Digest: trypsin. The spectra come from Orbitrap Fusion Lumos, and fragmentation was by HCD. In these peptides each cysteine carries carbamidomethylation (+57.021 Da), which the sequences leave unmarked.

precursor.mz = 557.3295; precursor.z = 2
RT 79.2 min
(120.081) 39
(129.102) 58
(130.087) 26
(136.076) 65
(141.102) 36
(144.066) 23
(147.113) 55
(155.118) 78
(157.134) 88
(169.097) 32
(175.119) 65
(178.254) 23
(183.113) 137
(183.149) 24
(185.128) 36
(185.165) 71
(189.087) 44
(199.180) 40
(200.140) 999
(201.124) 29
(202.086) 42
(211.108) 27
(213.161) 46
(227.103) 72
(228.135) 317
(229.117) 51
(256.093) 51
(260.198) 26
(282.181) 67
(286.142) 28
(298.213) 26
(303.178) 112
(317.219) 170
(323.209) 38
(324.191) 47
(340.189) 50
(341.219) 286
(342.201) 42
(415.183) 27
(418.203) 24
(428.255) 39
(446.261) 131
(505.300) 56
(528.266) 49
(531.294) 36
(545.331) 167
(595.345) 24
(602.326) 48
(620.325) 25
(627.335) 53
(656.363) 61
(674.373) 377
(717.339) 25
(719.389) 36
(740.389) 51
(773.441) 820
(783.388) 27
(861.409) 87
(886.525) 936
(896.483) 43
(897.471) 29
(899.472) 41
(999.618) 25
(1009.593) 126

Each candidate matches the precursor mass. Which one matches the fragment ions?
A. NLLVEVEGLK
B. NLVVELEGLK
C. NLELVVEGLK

Pick A, NLLVEVEGLK. Matched ions (b and y): 11 for A, 7 for B and 8 for C.

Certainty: 99%
Peak identities: [(129.102, "y1-H2O"), (130.087, "y1-NH3"), (147.113, "y1"), (185.165, "internal LV-CO"), (200.140, "a2"), (201.124, "internal VE-CO"), (211.108, "b2-NH3"), (213.161, "internal LV"), (228.135, "b2"), (229.117, "internal VE"), (260.198, "y2"), (286.142, "internal VEG"), (317.219, "y3"), (323.209, "b3-H2O"), (324.191, "b3-NH3"), (341.219, "b3"), (342.201, "internal LVE"), (415.183, "internal EVEG"), (428.255, "y4-H2O"), (446.261, "y4"), (545.331, "y5"), (656.363, "y6-H2O"), (674.373, "y6"), (773.441, "y7"), (886.525, "y8"), (999.618, "y9")]